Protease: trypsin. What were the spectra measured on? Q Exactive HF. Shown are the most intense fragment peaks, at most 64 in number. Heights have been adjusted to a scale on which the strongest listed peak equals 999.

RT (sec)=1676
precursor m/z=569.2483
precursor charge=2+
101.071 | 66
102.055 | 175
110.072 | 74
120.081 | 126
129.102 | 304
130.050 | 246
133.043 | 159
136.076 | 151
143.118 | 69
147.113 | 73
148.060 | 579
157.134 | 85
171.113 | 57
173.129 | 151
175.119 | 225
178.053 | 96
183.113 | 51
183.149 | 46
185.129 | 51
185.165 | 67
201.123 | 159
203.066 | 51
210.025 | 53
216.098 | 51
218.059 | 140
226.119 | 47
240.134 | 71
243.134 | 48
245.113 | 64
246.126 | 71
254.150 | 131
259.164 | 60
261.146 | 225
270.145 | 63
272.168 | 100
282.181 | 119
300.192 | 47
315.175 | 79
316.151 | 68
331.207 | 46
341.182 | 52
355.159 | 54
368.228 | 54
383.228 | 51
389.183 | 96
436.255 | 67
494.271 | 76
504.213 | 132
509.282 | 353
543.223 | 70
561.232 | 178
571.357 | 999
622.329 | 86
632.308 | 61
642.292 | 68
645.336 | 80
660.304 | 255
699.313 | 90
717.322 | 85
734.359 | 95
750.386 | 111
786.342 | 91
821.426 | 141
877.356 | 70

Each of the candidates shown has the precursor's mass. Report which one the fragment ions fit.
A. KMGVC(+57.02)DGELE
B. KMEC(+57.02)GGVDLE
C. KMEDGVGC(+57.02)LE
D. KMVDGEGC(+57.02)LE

Pick C, KMEDGVGC(+57.02)LE.

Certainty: 99%
Assigned peaks:
148.060 → y1
261.146 → y2
389.183 → b3
504.213 → b4
561.232 → b5
660.304 → b6
717.322 → b7
877.356 → b8
130.050 → y1-H2O
243.134 → y2-H2O
543.223 → b5-H2O
642.292 → b6-H2O
699.313 → b7-H2O
632.308 → a6
102.055 → imm(E)
133.043 → imm(C(cam))